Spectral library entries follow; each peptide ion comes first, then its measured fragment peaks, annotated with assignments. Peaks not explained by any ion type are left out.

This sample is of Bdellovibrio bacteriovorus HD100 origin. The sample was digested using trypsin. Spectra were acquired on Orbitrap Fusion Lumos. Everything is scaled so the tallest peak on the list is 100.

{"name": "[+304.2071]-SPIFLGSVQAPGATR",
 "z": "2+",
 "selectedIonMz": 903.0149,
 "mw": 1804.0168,
 "x": [1413.782, 1395.770, 1316.726, 1304.755, 1233.711, 1203.646, 1105.658, 1087.639, 1077.656, 1056.578, 1006.588, 988.572, 978.598, 943.494, 919.555, 894.009, 886.470, 862.534, 834.541, 799.440, 749.451, 721.456, 707.394, 700.371, 683.347, 602.382, 574.388, 572.314, 555.287, 501.277, 484.251, 471.294, 392.246, 364.251, 358.212, 327.166, 305.214, 226.118, 211.144],
 "height": [100.0, 2.9, 5.9, 9.5, 8.2, 29.2, 3.8, 3.6, 1.8, 23.0, 6.7, 4.2, 1.7, 36.7, 4.3, 10.1, 8.0, 14.4, 1.9, 5.4, 21.2, 5.3, 2.0, 9.5, 2.4, 20.4, 9.4, 10.4, 3.4, 21.3, 14.3, 2.3, 86.6, 16.7, 5.2, 2.1, 11.0, 2.2, 2.4],
 "ion": ["y14", "y14-H2O", "y13", "b10", "b9", "y12", "b8", "b8-H2O", "a8", "y11", "b7", "b7-H2O", "a7", "y10", "b6", "precursor-H2O²⁺", "y9", "b5", "a5", "y8", "b4", "a4", "y14²⁺", "y7", "y7-NH3", "b3", "a3", "y6", "y6-NH3", "y5", "y5-NH3", "internal-PIFL", "b1", "a1", "internal-PIF", "internal-PGAT", "cleaved tag", "internal-APG", "internal-PI"]}
Confidence: very high

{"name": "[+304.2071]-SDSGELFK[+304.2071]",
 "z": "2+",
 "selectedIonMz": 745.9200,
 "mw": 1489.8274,
 "x": [1099.592, 1040.516, 1012.529, 984.565, 897.535, 893.451, 865.455, 840.514, 780.367, 752.371, 736.913, 711.470, 651.324, 598.388, 594.305, 507.272, 451.319, 392.248, 305.214],
 "height": [16.1, 70.5, 10.4, 69.8, 22.4, 98.5, 18.4, 8.5, 100.0, 13.7, 43.8, 42.4, 15.1, 75.8, 27.5, 65.8, 86.1, 17.2, 39.4],
 "ion": ["y7", "b7", "a7", "y6", "y5", "b6", "a6", "y4", "b5", "a5", "precursor-H2O²⁺", "y3", "b4", "y2", "b3", "b2", "y1", "b1", "cleaved tag"]}
Confidence: very high

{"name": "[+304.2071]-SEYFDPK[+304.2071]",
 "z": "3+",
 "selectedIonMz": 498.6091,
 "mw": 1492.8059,
 "x": [946.448, 831.419, 803.424, 684.352, 666.340, 663.403, 656.358, 548.372, 521.289, 503.276, 493.293, 451.319, 392.246, 364.253, 332.202, 305.214, 274.690, 263.102, 136.076, 120.081],
 "height": [12.5, 6.3, 4.3, 75.6, 5.8, 4.6, 33.4, 96.2, 100.0, 5.4, 11.0, 88.4, 17.8, 3.9, 4.9, 13.3, 85.8, 14.7, 38.5, 73.8],
 "ion": ["b5", "b4", "a4", "b3", "b3-H2O", "y3", "a3", "y2", "b2", "b2-H2O", "a2", "y1", "b1", "a1", "y3²⁺", "cleaved tag", "y2²⁺", "internal-FD", "imm(Y)", "imm(F)"]}
Confidence: very high

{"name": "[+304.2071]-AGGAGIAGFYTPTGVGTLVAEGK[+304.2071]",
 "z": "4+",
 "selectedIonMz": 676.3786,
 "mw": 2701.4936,
 "x": [1270.675, 1169.628, 1078.642, 1021.620, 1006.565, 978.572, 920.576, 859.495, 807.488, 802.481, 731.436, 716.920, 708.420, 703.441, 637.384, 618.352, 561.332, 513.265, 508.341, 490.293, 451.320, 433.272, 412.218, 376.252, 355.197, 305.214, 265.118, 256.129, 254.674, 136.075, 120.081],
 "height": [6.7, 3.3, 7.2, 3.0, 10.4, 3.9, 6.1, 41.9, 18.6, 28.6, 31.0, 5.4, 51.6, 7.6, 38.2, 100.0, 13.6, 5.3, 62.9, 7.4, 36.7, 3.7, 4.1, 5.0, 7.5, 7.4, 4.5, 5.6, 3.9, 9.8, 21.5],
 "ion": ["b11", "b10", "y8", "y7", "b9", "a9", "y6", "b8", "y5", "b7", "b6", "y12²⁺", "y4", "a6", "y3", "b5", "b4", "internal-PTGVGT", "y2", "b3", "y1", "b2", "internal-PTGVG", "b1", "internal-PTGV", "cleaved tag", "internal-YT", "internal-PTG", "y2²⁺", "imm(Y)", "imm(F)"]}
Confidence: very high

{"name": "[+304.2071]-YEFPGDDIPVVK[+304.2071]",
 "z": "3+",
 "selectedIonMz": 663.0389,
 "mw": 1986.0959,
 "x": [1241.597, 1213.597, 1128.514, 1110.502, 1013.487, 898.463, 746.508, 744.387, 726.374, 716.392, 649.455, 597.319, 569.324, 550.387, 498.219, 468.277, 451.319, 440.282, 385.134, 373.758, 305.214, 296.197, 270.108, 197.128, 169.133],
 "height": [12.1, 3.6, 89.4, 2.0, 6.5, 2.3, 87.1, 97.6, 2.8, 19.5, 26.2, 51.5, 5.5, 100.0, 2.3, 14.4, 58.7, 3.9, 64.1, 32.2, 4.5, 3.7, 11.4, 27.2, 32.5],
 "ion": ["b8", "a8", "b7", "b7-H2O", "b6", "b5", "y4", "b3", "b3-H2O", "a3", "y3", "b2", "a2", "y2", "internal-PGDDI", "b1", "y1", "a1", "internal-PGDD", "y4²⁺", "cleaved tag", "internal-PVV", "internal-PGD", "internal-PV", "internal-PV-CO"]}
Confidence: very high